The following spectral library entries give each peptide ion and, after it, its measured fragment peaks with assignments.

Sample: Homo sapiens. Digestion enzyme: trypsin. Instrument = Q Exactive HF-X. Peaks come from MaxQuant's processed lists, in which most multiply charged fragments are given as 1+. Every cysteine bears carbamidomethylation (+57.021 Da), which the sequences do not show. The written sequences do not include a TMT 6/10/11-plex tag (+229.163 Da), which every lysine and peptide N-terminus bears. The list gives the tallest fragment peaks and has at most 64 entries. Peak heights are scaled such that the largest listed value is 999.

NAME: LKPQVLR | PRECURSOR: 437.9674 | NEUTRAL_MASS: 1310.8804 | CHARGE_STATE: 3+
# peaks
100.112 = 23
110.071 = 275
112.087 = 26 (Imm-R-NH3)
115.050 = 63
115.087 = 26
116.071 = 27
158.056 = 179
158.092 = 57 (y1-NH3)
173.150 = 21
175.119 = 315 (y1)
183.113 = 21
185.165 = 22
200.139 = 26
201.124 = 34
226.119 = 86
230.170 = 327 (cleaved tag)
239.114 = 23
271.140 = 59
271.176 = 28 (y2-NH3)
315.259 = 30 (a1)
325.187 = 64 (int. PQV)
330.270 = 19
343.254 = 47 (b1)
376.276 = 188
400.230 = 29
447.313 = 32
473.329 = 208
475.271 = 96
487.308 = 25
505.319 = 200
543.383 = 19
546.395 = 27
548.361 = 30
560.361 = 44
569.396 = 19 (b6 2+)
570.345 = 20
588.356 = 195
604.387 = 82
612.383 = 120 (y5)
672.517 = 68 (a2)
683.403 = 27
700.512 = 178 (b2)
704.401 = 20
725.415 = 25
814.592 = 55
893.542 = 70
897.629 = 105 (a4)
925.624 = 365 (b4)
969.641 = 67 (y6)
995.637 = 51
996.698 = 147 (a5)
997.630 = 24
999.637 = 37
1001.656 = 48
1003.650 = 47
1024.693 = 153 (b5)
1027.639 = 23
1082.724 = 63
1109.784 = 20
1139.745 = 33
1155.763 = 25
1156.769 = 901
1183.760 = 41
1311.889 = 999 (precursor)
//
Probability correct: 95%

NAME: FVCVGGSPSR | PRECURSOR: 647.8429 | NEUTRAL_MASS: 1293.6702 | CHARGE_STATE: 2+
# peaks
101.071 = 48
110.071 = 467
112.087 = 39 (Imm-R-NH3)
115.087 = 71
120.081 = 30 (Imm-F)
133.043 = 41 (Imm-C(cam))
136.076 = 56
157.097 = 84
158.092 = 36 (y1-NH3)
173.150 = 32
175.119 = 146 (y1)
176.159 = 38
185.092 = 36
199.108 = 34
205.101 = 33
213.241 = 110
226.119 = 33
227.103 = 46
230.096 = 77
230.170 = 688 (cleaved tag)
245.124 = 30 (y2-NH3)
258.091 = 90
301.243 = 89
329.238 = 170
342.177 = 146 (y3-NH3)
349.243 = 64 (a1)
359.203 = 37 (y3)
373.240 = 30
376.276 = 216
377.238 = 139 (b1)
386.259 = 114
455.318 = 78
473.329 = 375
476.307 = 64 (b2)
476.347 = 39
485.328 = 30
526.392 = 59
554.386 = 103
555.335 = 239
560.278 = 67 (y6)
584.361 = 55
615.845 = 33
636.338 = 111 (b3)
659.347 = 33 (y7)
659.477 = 34
735.407 = 36 (b4)
780.482 = 58
784.422 = 51
812.418 = 95
819.379 = 104 (y8)
849.451 = 62 (b6)
858.471 = 91
908.487 = 58 (a7)
918.446 = 121 (y9)
936.482 = 101 (b7)
1000.601 = 55
1057.617 = 40
1065.513 = 69
1136.548 = 316
1139.557 = 258
1276.666 = 63
1294.678 = 999 (precursor)
1478.861 = 43
1703.968 = 54
//
Probability correct: 99%